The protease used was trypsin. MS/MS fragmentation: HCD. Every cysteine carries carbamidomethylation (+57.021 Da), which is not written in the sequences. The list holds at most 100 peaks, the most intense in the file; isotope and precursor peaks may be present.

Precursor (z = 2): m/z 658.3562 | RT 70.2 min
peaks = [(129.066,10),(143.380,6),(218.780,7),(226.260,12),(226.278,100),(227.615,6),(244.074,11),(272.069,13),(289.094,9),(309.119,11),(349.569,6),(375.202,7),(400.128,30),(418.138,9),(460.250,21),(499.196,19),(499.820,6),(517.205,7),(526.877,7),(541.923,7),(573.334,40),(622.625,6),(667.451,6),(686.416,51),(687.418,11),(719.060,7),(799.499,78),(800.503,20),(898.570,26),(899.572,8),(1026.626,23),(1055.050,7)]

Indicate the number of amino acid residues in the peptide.
Its length is 11 residues.

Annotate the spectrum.
272.07 b2-18
289.09 internal CQ
400.13 b3-18
418.14 b3
460.25 y4
499.20 b4-18
517.21 b4
573.33 y5
686.42 y6
687.42 y6 iso1
799.50 y7
800.50 y7 iso1
898.57 y8
899.57 y8 iso1
1026.63 y9

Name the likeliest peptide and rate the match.
ECQVLILSPTR
Confidence: confident, 99%

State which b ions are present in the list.
b3 and b4.

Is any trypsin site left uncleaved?
No site was missed.